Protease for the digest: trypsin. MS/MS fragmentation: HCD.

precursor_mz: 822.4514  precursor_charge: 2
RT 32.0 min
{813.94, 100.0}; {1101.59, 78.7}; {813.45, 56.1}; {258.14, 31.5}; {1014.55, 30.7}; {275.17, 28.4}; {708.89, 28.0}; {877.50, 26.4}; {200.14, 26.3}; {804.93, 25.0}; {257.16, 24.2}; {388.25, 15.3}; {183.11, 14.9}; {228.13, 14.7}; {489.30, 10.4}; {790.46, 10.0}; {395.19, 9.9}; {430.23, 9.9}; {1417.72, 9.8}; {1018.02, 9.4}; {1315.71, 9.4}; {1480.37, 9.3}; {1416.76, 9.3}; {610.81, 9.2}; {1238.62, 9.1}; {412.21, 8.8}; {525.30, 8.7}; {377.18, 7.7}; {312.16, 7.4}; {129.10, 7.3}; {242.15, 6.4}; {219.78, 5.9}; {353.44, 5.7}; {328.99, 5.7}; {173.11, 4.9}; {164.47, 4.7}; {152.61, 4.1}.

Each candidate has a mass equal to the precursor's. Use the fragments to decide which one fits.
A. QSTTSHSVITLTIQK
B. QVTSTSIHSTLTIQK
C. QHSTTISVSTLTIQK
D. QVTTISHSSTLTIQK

D. Matched b and y ions by option: 3 for A, 8 for B, 4 for C and 12 for D.

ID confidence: confident
Labelled peaks: {"129.10": "y(1)-H2O", "200.14": "a(2)", "228.13": "b(2)", "242.15": "int(IQ)", "257.16": "y(2)-H2O", "258.14": "y(2)-NH3", "275.17": "y(2)", "312.16": "b(3)-NH3", "388.25": "y(3)", "412.21": "b(4)-H2O", "430.23": "b(4)", "489.30": "y(4)", "525.30": "b(5)-H2O", "708.89": "y(13)++", "790.46": "y(7)", "813.45": "parent-H2O++", "813.94": "parent-NH3++", "877.50": "y(8)", "1014.55": "y(9)", "1101.59": "y(10)", "1238.62": "b(12)-H2O", "1315.71": "y(12)", "1416.76": "y(13)"}